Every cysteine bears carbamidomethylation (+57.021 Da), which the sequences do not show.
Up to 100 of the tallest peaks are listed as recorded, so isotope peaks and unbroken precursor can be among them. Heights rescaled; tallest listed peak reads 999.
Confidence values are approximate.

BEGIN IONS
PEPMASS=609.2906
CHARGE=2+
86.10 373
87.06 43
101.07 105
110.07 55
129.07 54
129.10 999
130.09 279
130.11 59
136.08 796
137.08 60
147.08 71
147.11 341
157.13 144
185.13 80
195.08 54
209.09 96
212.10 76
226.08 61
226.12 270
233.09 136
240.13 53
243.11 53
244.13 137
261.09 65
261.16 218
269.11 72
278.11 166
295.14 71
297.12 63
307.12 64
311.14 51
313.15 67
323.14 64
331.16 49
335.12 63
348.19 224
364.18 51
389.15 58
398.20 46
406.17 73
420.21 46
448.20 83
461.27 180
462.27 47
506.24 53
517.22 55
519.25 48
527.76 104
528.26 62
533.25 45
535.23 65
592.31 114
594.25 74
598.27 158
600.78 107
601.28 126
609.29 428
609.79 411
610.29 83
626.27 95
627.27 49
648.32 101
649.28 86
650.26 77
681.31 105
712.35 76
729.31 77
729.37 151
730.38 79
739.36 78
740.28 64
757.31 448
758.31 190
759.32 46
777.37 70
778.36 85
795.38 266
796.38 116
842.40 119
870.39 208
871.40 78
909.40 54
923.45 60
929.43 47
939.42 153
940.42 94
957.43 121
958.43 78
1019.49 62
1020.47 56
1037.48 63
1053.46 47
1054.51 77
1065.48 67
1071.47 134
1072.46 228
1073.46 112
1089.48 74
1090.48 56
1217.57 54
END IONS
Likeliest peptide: YIN(deam)N(deam)SYINSK
Reliability: probable
Alternative assignments: none
Molecular formula: C54H80N12O20; Precursor mass error: +4.5 ppm; Explained intensity: 52%; Bond coverage: 5 of 9
Fragment annotation:
y(1): 147.11
y(3): 348.19
y(4): 461.27
y(9): 1054.51
y(9)^2+: 527.76
b(5): 594.25
b(6): 757.31
b(7): 870.39
b(9): 1071.47
y(1)-18: 129.10
y(1)-17: 130.09
y(3)-17: 331.16
y(9)-17: 1037.48
y(9)-17^2+: 519.25
b(6)-17: 740.28
b(9)-18: 1053.46
a(6): 729.31
a(7): 842.40
precursor-17^2+: 600.78
precursor^2+: 609.29
precursor: 1217.57
immonium L/I: 86.10
immonium N: 87.06
immonium Y: 136.08
y(1)-18 13C: 130.11
immonium Y 13C: 137.08
y(4) 13C: 462.27
y(9)^2+ 13C: 528.26
precursor-17^2+ 13C: 601.28
precursor^2+ 13C: 609.79
precursor^2+ 13C2: 610.29
b(6) 13C: 758.31
b(6) 13C2: 759.32
b(7) 13C: 871.40

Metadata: The specimen is from Borreliella burgdorferi. Sample details: run type: fraction series; strain: B31-5A4; extract: total proteome, high pH reversed-phase fractionation; fraction: fraction 6.